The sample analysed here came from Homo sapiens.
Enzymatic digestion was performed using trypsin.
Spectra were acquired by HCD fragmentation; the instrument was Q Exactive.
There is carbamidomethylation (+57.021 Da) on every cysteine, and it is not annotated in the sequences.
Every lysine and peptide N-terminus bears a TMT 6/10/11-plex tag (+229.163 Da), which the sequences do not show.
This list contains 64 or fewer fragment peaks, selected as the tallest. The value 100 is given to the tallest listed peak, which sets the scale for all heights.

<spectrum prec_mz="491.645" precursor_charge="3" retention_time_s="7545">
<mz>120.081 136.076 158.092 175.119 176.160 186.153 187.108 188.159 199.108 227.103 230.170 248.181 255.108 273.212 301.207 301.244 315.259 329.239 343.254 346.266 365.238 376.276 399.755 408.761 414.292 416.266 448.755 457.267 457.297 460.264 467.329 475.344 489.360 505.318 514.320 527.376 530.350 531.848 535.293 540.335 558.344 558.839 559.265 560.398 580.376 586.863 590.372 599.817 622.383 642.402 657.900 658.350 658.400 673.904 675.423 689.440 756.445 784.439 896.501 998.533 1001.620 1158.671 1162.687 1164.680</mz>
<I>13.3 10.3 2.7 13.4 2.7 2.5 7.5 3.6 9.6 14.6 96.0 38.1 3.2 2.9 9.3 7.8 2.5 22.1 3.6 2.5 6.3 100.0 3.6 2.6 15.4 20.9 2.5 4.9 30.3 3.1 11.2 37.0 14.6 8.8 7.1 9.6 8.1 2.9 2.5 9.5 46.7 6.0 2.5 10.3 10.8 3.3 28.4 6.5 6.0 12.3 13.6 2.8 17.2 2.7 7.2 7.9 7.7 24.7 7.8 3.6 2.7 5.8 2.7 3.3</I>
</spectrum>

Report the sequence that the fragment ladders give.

From precursor m/z 491.645 and charge 3+, the neutral mass comes to 1471.913 Da.

The y series goes from the C-terminus, and its starting value is water plus a proton (19.018):
y1 376.276: +357.258 = K(+229.16)
y2 489.360: +113.084 = L/I
y3 560.398: +71.038 = A
y4 675.423: +115.025 = D
Delta (MH+ - last y): 797.50 = an unassigned stretch

Reading the b ions from the N-terminus, with a proton (1.007) as the start:
b1 301.207: +300.200 = A with the terminal +229.16
b2 414.292: +113.085 = L/I
b3 527.376: +113.084 = L/I
b4 642.402: +115.026 = D

From b 642.402, y 675.423 and the neutral mass: 156.10 = R

With a calculated mass of 1471.913 Da, ALLDRDALK is the matched peptide. Caveat: nothing in these steps tells L from I.

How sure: 0.99
Labelled peaks: 230.170 is whole tag, 273.212 is a1, 301.207 is b1, 376.276 is y1, 399.755 is b5 2+, 414.292 is b2, 416.266 is y5 2+, 448.755 is b6-NH3 2+, 457.267 is b6 2+, 489.360 is y2, 527.376 is b3, 560.398 is y3, 586.863 is y8 2+, 642.402 is b4, 658.400 is y4-NH3, 675.423 is y4, 896.501 is b6-NH3